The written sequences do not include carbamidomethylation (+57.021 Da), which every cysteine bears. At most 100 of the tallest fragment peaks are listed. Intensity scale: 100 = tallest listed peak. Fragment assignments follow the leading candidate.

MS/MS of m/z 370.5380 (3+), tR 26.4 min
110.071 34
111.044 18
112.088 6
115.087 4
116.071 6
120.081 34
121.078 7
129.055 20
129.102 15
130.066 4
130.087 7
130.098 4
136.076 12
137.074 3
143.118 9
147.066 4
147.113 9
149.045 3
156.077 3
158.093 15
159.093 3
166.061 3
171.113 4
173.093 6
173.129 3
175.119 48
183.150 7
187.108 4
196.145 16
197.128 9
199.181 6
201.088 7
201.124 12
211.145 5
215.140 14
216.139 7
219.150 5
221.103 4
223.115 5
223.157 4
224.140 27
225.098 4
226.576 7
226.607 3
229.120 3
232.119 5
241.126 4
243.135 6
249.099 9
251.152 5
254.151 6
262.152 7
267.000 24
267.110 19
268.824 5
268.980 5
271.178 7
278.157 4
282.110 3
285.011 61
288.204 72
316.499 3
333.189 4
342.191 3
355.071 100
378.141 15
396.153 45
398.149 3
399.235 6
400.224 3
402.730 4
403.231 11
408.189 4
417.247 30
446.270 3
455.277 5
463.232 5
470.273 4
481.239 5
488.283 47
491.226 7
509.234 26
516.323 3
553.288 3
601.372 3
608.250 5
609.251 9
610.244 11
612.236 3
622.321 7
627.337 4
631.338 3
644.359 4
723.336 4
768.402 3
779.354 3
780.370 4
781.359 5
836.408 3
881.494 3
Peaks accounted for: 288.204 is y2; 175.119 is y1; 488.283 is y4; 396.153 is b3; 110.071 is imm H; 417.247 is y3; 509.234 is b4; 267.110 is b2; 378.141 is b3-H2O; 158.093 is y1-NH3; 249.099 is b2-H2O; 271.178 is y2-NH3; 491.226 is b4-H2O; 622.321 is b5; 112.088 is imm R-NH3; 399.235 is y3-H2O; 481.239 is a4; 470.273 is y4-H2O; 601.372 is y5; 400.224 is y3-NH3
Matches: {"EHEILAEIR": 0.99}
Modifications: none
Elemental formula: C48H80N14O16
Calculated mass: 1108.5877 Da
Mass error: +4.0 ppm
Backbone bonds with an ion: 7 of 8
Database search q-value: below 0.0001
Precursor neutral mass: 1108.592 Da

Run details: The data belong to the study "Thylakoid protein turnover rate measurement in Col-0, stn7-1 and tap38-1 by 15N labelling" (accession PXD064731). Organism of origin: Arabidopsis thaliana. Conditions of this sample: strain: Col-0; genotype: wild type; treatment: 15N metabolic labelling. For digestion, trypsin was used. Note that the data were acquired on Orbitrap Exploris 240 with HCD fragmentation.